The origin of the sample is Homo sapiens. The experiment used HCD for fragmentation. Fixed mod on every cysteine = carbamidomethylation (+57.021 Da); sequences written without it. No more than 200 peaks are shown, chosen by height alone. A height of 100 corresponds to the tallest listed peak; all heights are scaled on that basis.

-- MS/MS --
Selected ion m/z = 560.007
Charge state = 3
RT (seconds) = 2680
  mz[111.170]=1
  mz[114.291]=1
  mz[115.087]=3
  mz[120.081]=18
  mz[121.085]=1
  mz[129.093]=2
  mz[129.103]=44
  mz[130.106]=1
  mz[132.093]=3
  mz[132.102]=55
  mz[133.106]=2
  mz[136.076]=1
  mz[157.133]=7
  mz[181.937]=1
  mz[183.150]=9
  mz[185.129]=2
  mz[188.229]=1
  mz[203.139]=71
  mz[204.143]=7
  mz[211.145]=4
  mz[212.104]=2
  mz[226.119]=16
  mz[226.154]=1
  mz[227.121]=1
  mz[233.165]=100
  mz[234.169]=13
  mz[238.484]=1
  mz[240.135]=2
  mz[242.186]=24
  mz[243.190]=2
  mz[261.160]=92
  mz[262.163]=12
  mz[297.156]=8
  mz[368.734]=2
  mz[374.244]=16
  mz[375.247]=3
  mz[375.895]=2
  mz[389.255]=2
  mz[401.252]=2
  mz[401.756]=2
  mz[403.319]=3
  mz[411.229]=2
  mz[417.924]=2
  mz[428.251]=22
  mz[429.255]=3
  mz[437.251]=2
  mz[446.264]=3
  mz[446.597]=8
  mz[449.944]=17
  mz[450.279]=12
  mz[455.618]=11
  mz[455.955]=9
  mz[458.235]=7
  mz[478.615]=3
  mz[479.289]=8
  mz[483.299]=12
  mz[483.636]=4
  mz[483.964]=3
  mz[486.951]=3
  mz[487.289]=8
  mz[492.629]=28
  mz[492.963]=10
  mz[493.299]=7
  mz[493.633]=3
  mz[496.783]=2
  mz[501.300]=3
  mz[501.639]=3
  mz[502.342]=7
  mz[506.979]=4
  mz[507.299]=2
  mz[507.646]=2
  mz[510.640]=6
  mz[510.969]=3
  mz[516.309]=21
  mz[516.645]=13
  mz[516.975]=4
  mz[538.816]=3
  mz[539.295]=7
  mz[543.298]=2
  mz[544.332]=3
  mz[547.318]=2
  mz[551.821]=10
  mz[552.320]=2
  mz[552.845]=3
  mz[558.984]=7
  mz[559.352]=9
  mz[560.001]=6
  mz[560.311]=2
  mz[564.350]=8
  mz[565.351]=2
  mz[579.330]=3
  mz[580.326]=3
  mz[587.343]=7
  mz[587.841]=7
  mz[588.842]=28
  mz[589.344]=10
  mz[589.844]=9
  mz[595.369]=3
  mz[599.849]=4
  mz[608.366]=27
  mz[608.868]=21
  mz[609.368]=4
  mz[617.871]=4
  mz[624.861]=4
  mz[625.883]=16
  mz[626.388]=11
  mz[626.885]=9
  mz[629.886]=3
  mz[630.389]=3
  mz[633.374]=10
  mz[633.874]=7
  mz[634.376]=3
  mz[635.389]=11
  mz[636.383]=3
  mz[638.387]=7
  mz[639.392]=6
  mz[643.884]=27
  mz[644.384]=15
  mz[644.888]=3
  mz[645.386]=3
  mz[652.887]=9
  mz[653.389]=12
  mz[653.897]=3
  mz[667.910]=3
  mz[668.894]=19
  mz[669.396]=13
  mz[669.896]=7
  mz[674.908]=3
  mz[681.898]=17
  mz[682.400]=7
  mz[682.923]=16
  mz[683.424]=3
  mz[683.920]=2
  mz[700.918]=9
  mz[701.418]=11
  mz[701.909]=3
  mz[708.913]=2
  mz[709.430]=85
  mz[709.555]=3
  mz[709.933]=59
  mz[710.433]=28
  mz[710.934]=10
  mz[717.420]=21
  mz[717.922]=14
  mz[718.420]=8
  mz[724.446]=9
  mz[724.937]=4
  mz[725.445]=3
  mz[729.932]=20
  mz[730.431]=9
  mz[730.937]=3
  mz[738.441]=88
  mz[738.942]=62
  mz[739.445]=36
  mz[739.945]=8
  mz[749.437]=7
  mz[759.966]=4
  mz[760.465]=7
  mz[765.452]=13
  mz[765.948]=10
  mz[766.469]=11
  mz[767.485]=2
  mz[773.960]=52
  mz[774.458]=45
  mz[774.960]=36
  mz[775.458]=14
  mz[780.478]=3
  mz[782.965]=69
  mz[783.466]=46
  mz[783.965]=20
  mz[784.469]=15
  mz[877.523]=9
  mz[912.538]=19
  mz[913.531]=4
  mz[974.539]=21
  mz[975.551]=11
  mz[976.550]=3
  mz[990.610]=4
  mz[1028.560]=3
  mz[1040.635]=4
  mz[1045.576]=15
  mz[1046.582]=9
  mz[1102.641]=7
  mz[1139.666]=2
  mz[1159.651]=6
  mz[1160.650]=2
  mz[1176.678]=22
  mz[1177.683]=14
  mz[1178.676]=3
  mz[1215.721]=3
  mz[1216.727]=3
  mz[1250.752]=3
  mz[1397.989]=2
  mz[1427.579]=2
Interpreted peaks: 132.10 (y1); 203.14 (y2); 428.25 (y4); 638.39 (y6); 483.30 (y9^2); 1176.68 (y11); 588.84 (y11^2); 652.89 (y12^2); 709.43 (y13^2); 782.97 (y14^2); 261.16 (b2); 374.24 (b3); 502.34 (b4); 912.54 (b8); 1040.64 (b9); 1250.75 (b11); 625.88 (b11^2); 738.44 (b13^2); 773.96 (b14^2); 185.13 (y2-H2O); 411.23 (y4-NH3); 877.52 (y8-NH3); 1159.65 (y11-NH3); 580.33 (y11-NH3^2); 700.92 (y13-NH3^2); 729.93 (b13-NH3^2); 765.45 (b14-NH3^2); 233.17 (a2); 183.15 (internal-PL-CO); 211.15 (internal-PL); 212.10 (internal-PN); 226.12 (internal-PQ); 226.15 (internal-KP); 242.19 (internal-IK); 297.16 (internal-PQA); 389.26 (internal-FIK); 539.30 (internal-PNAQK); 120.08 (F immonium); 121.09 (F immonium iso1); 133.11 (y1 iso1); 204.14 (y2 iso1); 227.12 (internal-PQ iso1); 234.17 (a2 iso1); 243.19 (internal-IK iso1); 262.16 (b2 iso1); 375.25 (b3 iso1); 429.26 (y4 iso1); 589.34 (y11^2 iso1); 589.84 (y11^2 iso2); 626.39 (b11^2 iso1); 626.89 (b11^2 iso2); 639.39 (y6 iso1); 653.39 (y12^2 iso1); 701.42 (y13-NH3^2 iso1); 709.93 (y13^2 iso1); 710.43 (y13^2 iso2); 710.93 (y13^2 iso3); 730.43 (b13-NH3^2 iso1); 730.94 (b13-NH3^2 iso2); 738.94 (b13^2 iso1); 739.45 (b13^2 iso2); 739.95 (b13^2 iso3); 765.95 (b14-NH3^2 iso1); 774.46 (b14^2 iso1); 774.96 (b14^2 iso2); 775.46 (b14^2 iso3); 783.47 (y14^2 iso1); 783.97 (y14^2 iso2); 784.47 (y14^2 iso3); 1160.65 (y11-NH3 iso1); 1177.68 (y11 iso1)
Best hit: IFIKPNAQKPLPQAL
Chance of being right: 0.99
Modified residues: none
Chemical formula: C80H132N20O19
Share of listed intensity explained: 64%
Protein match: Exosome complex component 10 (EXOSC10, Q01780)
Protein positions: 202-216
Protein's organism: Homo sapiens
Observed mass: 1676.999 Da